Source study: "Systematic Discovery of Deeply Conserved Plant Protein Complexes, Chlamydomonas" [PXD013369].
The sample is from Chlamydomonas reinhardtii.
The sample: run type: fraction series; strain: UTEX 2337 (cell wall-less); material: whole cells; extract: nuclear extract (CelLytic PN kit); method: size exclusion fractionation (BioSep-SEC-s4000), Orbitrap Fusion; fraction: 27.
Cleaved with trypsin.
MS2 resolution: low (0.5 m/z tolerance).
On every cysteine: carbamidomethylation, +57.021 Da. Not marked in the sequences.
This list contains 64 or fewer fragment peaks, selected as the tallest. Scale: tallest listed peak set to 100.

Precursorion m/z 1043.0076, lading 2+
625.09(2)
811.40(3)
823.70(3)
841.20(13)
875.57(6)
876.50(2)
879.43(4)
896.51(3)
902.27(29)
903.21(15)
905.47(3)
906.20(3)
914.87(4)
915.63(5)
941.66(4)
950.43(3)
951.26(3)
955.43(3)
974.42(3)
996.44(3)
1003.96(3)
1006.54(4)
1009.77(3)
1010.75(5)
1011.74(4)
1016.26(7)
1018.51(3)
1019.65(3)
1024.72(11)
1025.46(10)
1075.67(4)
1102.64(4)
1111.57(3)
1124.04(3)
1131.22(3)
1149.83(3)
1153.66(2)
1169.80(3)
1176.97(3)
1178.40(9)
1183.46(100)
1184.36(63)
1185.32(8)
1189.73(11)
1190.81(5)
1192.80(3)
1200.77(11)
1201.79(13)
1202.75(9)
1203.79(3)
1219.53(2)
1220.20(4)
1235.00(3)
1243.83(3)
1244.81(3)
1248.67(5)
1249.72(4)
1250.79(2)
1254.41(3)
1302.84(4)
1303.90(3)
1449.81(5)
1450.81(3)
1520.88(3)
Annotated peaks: 875.57 [y8]; 1075.67 [y10]; 1189.73 [y11]; 1302.84 [y12]; 1449.81 [y13]; 1520.88 [y14]; 896.51 [b8]; 1010.75 [b9]; 1111.57 [b10]; 879.43 [b8-NH3]; 1192.80 [b11-H2O]; 876.50 [y8 13C]; 1190.81 [y11 13C]; 1303.90 [y12 13C]; 1450.81 [y13 13C]
Peptide matches:
1. SYVNTAM[+15.9949]INTVNEMLAAAR (90%)
PTMs: oxidation on M7; Cleavages seen: 7 of 18; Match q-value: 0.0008; Neutral mass: 2084.001 Da